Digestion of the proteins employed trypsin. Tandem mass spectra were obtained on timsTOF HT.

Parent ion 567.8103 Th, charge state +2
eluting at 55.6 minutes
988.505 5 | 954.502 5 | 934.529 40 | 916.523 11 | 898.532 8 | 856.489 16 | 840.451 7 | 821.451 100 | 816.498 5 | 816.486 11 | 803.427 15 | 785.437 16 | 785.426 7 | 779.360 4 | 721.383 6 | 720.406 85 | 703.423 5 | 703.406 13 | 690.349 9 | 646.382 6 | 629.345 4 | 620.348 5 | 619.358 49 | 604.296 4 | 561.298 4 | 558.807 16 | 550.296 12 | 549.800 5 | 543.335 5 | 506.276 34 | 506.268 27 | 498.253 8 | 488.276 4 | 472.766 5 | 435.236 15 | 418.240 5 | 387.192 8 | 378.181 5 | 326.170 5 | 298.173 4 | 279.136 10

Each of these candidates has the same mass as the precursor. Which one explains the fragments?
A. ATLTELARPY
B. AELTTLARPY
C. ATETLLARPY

B; AELTTLARPY.

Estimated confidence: 99%
Annotated peaks: 279.136: y2 | 435.236: y3 | 506.268: y4 | 619.358: y5 | 720.406: y6 | 821.451: y7 | 934.529: y8 | 629.345: b6 | 856.489: b8 | 916.523: y8-H2O | 498.253: b5-H2O | 558.807: p-H2O(2+)